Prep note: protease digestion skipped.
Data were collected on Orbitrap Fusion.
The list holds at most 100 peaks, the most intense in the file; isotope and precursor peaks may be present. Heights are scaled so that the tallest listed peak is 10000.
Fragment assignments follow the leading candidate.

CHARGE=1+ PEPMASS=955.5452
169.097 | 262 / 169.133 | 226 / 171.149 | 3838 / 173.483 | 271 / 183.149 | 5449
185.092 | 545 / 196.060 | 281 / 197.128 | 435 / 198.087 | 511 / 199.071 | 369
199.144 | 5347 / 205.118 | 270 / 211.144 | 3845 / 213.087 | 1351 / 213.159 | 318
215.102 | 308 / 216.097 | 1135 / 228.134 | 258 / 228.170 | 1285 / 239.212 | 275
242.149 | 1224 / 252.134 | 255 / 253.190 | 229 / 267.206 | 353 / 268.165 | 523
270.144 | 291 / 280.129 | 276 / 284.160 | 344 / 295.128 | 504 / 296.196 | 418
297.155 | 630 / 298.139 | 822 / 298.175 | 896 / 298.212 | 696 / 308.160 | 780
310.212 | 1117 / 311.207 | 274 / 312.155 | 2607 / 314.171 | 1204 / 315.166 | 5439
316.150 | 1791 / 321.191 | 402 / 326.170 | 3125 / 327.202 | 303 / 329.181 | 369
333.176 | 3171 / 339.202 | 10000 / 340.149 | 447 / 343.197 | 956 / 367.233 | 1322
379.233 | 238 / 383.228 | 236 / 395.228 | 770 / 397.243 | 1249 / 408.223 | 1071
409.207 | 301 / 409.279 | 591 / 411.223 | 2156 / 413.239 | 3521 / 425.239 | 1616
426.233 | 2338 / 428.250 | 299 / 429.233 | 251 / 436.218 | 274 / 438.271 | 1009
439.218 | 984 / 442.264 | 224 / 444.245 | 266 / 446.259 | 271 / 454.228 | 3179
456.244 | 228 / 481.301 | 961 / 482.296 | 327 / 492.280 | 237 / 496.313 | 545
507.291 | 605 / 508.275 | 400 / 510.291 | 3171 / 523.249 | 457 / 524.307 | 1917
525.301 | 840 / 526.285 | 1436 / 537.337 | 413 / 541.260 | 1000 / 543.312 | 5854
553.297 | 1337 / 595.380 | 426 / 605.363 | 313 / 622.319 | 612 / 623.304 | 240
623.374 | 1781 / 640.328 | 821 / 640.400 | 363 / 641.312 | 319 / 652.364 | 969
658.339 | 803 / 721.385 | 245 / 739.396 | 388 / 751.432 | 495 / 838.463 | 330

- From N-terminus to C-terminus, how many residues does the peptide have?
  Number of residues: 9.

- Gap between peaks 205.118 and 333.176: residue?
  Gap 128.058: glutamine (Q), residue mass 128.059.

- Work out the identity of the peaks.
  - 171.149: a2
- 199.144: b2
- 205.118: y2
- 298.212: b3
- 312.155: internal VDP
- 314.171: internal VVD
- 315.166: y3-H2O
- 326.170: internal DPI
- 329.181: internal IQS
- 333.176: y3
- 339.202: internal PIQ
- 395.228: b4-H2O
- 411.223: internal VVDP
- 413.239: b4
- 425.239: internal VDPI
- 426.233: internal PIQS
- 428.250: y4-H2O
- 429.233: y4-NH3
- 446.259: y4
- 454.228: internal DPIQ
- 482.296: a5
- 492.280: b5-H2O
- 510.291: b5
- 525.301: y5-H2O
- 526.285: y5-NH3
- 543.312: y5
- 595.380: a6
- 605.363: b6-H2O
- 623.374: b6
- 640.328: y6-H2O
- 641.312: y6-NH3
- 658.339: y6
- 739.396: y7-H2O
- 751.432: b7
- 838.463: b8

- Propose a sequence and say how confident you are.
  1. VVVDPIQSV [99%]

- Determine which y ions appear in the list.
  y2, y3, y4, y5 and y6.

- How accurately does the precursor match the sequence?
  Theoretical m/z = 955.5459, thus error = -0.7 ppm.

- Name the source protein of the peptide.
  26S proteasome non-ATPase regulatory subunit 14 (PSMD14, O00487), residues 143 to 151.

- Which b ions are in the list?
  b2, b3, b4, b5, b6, b7 and b8.